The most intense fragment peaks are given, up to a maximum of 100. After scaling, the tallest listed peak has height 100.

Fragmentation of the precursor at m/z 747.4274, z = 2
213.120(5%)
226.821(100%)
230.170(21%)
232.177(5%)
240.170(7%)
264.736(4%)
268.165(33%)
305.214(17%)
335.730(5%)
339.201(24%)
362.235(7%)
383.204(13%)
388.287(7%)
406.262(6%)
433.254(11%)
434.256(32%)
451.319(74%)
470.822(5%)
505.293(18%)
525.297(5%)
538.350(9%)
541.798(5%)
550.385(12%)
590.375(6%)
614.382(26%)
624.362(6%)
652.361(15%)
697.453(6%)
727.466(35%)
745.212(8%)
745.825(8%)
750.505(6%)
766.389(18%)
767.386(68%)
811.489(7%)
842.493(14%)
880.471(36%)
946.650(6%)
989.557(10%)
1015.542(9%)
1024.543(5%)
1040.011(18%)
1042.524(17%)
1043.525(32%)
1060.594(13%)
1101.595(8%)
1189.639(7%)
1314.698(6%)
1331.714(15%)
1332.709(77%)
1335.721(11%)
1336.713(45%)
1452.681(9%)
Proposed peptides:
1) [TMTpro]-EAFDLYK[TMTpro] | 99%
Molecular formula: C58[13C]14H110N10[15N]4O19 | Share of listed intensity explained: 42% | Bond coverage: 6 of 6 | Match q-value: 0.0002 | Organism: Bdellovibrio bacteriovorus | Neutral mass: 1492.840 Da
Assigned peaks:
305.214  tag ion
406.262  a1
434.256  b1
451.319  y1
505.293  b2
614.382  y2
624.362  a3
652.361  b3
727.466  y3
767.386  b4
842.493  y4
880.471  b5
989.557  y5
1015.542  a6
1043.525  b6
1060.594  y6

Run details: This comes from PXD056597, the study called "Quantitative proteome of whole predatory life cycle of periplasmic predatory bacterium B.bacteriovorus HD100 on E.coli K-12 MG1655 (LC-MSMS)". Organism of origin: Bdellovibrio bacteriovorus HD100. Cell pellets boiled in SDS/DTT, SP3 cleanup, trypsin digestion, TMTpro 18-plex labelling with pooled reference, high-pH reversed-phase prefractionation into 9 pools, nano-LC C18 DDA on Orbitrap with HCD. For digestion, trypsin was used. Which instrument? Orbitrap Fusion Lumos.